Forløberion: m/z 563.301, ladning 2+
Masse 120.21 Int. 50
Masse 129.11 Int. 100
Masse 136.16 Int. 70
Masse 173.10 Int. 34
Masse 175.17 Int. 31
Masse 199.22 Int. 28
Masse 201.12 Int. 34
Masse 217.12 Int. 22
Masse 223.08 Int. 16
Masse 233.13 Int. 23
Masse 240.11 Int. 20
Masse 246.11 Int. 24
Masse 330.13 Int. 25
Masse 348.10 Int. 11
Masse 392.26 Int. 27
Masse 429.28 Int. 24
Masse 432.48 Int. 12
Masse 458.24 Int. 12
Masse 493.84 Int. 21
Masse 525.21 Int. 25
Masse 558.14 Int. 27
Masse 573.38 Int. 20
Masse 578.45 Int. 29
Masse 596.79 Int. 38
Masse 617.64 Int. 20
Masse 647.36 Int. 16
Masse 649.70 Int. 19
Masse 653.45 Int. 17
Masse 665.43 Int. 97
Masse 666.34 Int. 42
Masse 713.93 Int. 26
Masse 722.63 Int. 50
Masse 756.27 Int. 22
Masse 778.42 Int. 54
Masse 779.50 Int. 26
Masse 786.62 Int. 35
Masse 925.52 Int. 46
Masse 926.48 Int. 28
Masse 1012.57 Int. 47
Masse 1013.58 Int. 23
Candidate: LSFLSWGTSK - 99%
Mods: none
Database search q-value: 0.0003
Protein match: Rhophilin-2 (Rhpn2, Q8BWR8)
Species: Mus musculus
Measured neutral mass: 1124.587 Da
Residues whose order the peaks leave open: G7-K10
Annotated peaks: imm F (120.21), y1-H2O (129.11), a2 (173.10), b2 (201.12), y2-NH3 (217.12), b3-H2O (330.13), b3 (348.10), y4 (392.26), y5 (578.45), y6-H2O (647.36), y6 (665.43), y6 iso1 (666.34), y7 (778.42), y7 iso1 (779.50), y8 (925.52), y8 iso1 (926.48), y9 (1012.57), y9 iso1 (1013.58)

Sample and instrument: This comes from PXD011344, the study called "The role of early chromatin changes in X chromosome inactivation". Sample organism: Mus musculus. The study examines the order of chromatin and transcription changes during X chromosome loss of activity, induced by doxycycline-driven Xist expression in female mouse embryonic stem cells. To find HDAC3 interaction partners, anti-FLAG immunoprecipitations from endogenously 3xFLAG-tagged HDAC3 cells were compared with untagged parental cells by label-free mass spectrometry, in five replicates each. Recorded for this sample: strain: TX1072 female embryonic stem cell line or derived clone; material: embryonic stem cell nuclear extract; extract: anti-FLAG immunoprecipitation, on-bead digest. The proteins underwent trypsin digestion. Mass spectrometer: Orbitrap Fusion. Fragmentation method: HCD. Fragment m/z values are accurate only to about 0.5.